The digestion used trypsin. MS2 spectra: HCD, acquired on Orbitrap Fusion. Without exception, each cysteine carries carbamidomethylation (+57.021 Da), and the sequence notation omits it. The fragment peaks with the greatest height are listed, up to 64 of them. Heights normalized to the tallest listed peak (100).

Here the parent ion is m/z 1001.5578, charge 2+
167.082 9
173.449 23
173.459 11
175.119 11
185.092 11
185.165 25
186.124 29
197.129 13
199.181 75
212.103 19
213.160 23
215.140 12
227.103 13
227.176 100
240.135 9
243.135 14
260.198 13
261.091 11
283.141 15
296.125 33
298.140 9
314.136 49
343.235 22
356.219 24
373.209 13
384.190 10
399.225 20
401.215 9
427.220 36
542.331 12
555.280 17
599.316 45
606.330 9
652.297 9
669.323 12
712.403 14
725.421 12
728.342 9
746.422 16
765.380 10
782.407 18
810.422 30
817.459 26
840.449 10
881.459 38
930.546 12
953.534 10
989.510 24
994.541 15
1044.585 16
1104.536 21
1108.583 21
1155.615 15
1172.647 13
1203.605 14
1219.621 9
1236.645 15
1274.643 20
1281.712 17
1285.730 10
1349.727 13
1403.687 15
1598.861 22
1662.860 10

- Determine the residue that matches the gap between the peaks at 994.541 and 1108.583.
  The gap amounts to 114.042; the matching residue is asparagine (N) at residue mass 114.043.

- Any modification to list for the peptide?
  Yes, modified as follows: oxidation on M14.

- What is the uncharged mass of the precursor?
  The m/z less the proton mass (1.00728), all multiplied by 2, is 2001.101 Da.

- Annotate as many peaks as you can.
  260.198: y2
606.330: y5
810.422: y7
881.459: y8
994.541: y9
1108.583: y10
1236.645: y11
1349.727: y12
1662.860: y15
227.176: b2
542.331: y5-CH4SO
746.422: y7-CH4SO
817.459: y8-CH4SO
930.546: y9-CH4SO
1044.585: y10-CH4SO
1172.647: y11-CH4SO
1219.621: y11-NH3
1285.730: y12-CH4SO
1598.861: y15-CH4SO
199.181: a2
296.125: int(PSE-H2O)
314.136: int(PSE)
427.220: int(IPSE)
555.280: int(PSEIQ)
669.323: int(PSEIQN)

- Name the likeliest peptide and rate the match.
  ILIPSEIQNLAGFM(ox)QAIK 99%